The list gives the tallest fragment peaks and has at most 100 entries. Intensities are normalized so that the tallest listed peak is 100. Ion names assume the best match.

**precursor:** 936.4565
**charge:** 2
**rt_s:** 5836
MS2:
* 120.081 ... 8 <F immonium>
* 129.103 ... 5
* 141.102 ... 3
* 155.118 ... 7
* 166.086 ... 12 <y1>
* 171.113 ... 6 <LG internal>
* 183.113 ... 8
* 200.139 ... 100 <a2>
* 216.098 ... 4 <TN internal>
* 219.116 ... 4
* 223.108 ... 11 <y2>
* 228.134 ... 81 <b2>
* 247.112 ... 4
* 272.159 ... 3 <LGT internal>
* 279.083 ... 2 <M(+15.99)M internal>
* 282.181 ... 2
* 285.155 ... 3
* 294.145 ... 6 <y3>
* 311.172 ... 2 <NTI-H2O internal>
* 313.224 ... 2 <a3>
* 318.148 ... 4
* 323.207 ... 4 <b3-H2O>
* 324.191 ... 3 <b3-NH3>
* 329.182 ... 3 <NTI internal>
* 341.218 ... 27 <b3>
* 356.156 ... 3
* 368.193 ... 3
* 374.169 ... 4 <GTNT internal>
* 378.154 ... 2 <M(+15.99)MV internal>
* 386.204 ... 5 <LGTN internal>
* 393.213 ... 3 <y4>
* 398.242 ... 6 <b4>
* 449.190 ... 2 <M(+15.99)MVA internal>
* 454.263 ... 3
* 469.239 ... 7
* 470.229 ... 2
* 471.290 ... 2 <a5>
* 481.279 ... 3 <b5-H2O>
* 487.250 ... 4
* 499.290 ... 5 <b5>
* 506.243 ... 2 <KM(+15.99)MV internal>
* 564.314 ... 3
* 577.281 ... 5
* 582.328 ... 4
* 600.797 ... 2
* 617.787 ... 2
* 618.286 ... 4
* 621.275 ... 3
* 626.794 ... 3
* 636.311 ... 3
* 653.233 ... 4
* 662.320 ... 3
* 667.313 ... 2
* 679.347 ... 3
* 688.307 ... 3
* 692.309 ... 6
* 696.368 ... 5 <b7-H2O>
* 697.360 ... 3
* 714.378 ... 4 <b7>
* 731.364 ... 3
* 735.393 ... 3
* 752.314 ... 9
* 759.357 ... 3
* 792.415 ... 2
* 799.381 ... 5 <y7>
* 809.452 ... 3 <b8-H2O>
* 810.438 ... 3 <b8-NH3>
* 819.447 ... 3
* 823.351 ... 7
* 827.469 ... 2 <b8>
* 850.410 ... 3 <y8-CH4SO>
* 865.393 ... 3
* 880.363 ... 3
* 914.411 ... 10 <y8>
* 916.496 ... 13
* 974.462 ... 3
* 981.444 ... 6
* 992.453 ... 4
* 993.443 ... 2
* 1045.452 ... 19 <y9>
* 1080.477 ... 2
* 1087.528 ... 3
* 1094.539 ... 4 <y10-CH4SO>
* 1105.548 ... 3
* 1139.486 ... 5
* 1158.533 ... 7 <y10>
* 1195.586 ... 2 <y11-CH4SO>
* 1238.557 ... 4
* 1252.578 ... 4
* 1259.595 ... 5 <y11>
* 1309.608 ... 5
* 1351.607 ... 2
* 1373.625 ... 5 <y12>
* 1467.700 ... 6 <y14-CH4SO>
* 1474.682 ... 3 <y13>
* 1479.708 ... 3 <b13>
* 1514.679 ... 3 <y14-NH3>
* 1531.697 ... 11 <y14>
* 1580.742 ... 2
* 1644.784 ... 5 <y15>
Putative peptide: NILGTNTIMDKM(+15.99)MVAGF
How sure: favoured
Also possible: NILGTNTIMDKMM(+15.99)VAGF - outside chance
The site of the modification is ambiguous.
Protein: Heterogeneous nuclear ribonucleoprotein U (HNRNPU, Q00839) | Protein positions: 526-542 | Species: Homo sapiens | Neutral mass: 1870.898 Da

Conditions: The origin of the sample is Homo sapiens. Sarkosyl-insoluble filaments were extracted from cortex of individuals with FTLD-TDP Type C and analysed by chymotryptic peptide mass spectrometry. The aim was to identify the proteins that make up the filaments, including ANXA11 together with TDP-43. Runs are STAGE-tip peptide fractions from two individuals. Sample conditions: material: prefrontal cortex, sarkosyl-insoluble filament extract; clinical group: FTLD-TDP type C; extract: sarkosyl-insoluble, chymotrypsin digest; fraction: 3. Proteins were proteolysed with chymotrypsin. How were the spectra acquired? On Q Exactive Plus, using HCD.